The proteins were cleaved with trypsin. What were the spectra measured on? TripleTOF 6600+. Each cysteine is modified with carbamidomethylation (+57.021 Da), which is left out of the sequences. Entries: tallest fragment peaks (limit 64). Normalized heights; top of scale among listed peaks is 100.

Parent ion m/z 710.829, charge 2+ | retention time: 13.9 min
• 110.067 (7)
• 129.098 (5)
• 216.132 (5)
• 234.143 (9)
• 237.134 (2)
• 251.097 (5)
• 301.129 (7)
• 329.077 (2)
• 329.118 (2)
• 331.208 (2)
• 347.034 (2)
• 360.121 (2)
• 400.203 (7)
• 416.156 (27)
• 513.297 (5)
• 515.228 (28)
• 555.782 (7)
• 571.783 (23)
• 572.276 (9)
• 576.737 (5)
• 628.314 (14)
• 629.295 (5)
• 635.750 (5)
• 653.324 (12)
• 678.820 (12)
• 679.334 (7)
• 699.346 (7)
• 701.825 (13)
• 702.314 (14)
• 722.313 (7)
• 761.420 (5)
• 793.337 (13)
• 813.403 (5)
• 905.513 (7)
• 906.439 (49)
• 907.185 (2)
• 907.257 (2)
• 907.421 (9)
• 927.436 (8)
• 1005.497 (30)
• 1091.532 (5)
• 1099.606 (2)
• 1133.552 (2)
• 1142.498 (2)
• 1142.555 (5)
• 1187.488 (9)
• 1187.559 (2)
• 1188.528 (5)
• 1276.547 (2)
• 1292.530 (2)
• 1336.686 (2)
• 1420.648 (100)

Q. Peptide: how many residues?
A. The peptide is 12 residues long.

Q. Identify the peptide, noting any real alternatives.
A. DYHVLANNMESK
Match confidence: very high

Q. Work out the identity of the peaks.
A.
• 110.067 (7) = n/a
• 129.098 (5) = n/a
• 216.132 (5) = y2-H2O
• 234.143 (9) = y2
• 237.134 (2) = int(HV)
• 251.097 (5) = n/a
• 301.129 (7) = int(YH)
• 329.077 (2) = n/a
• 329.118 (2) = n/a
• 331.208 (2) = n/a
• 347.034 (2) = n/a
• 360.121 (2) = n/a
• 400.203 (7) = n/a
• 416.156 (27) = b3
• 513.297 (5) = n/a
• 515.228 (28) = b4
• 555.782 (7) = n/a
• 571.783 (23) = y10^2
• 572.276 (9) = n/a
• 576.737 (5) = n/a
• 628.314 (14) = b5
• 629.295 (5) = n/a
• 635.750 (5) = n/a
• 653.324 (12) = y11^2
• 678.820 (12) = n/a
• 679.334 (7) = n/a
• 699.346 (7) = b6
• 701.825 (13) = p-H2O^2
• 702.314 (14) = p-NH3^2
• 722.313 (7) = y6
• 761.420 (5) = n/a
• 793.337 (13) = y7
• 813.403 (5) = b7
• 905.513 (7) = n/a
• 906.439 (49) = y8
• 907.185 (2) = n/a
• 907.257 (2) = n/a
• 907.421 (9) = n/a
• 927.436 (8) = b8
• 1005.497 (30) = y9
• 1091.532 (5) = n/a
• 1099.606 (2) = n/a
• 1133.552 (2) = n/a
• 1142.498 (2) = n/a
• 1142.555 (5) = y10
• 1187.488 (9) = n/a
• 1187.559 (2) = n/a
• 1188.528 (5) = n/a
• 1276.547 (2) = n/a
• 1292.530 (2) = n/a
• 1336.686 (2) = n/a
• 1420.648 (100) = p

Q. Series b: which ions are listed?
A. b3, b4, b5, b6, b7 and b8.

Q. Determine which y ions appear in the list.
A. y2, y6, y7, y8, y9, y10 and y11.

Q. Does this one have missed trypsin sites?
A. Zero missed sites.

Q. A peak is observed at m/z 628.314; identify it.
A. The ion b5 gives the peak at m/z 628.314; it corresponds to the first 5 residues (DYHVL), charge 1+.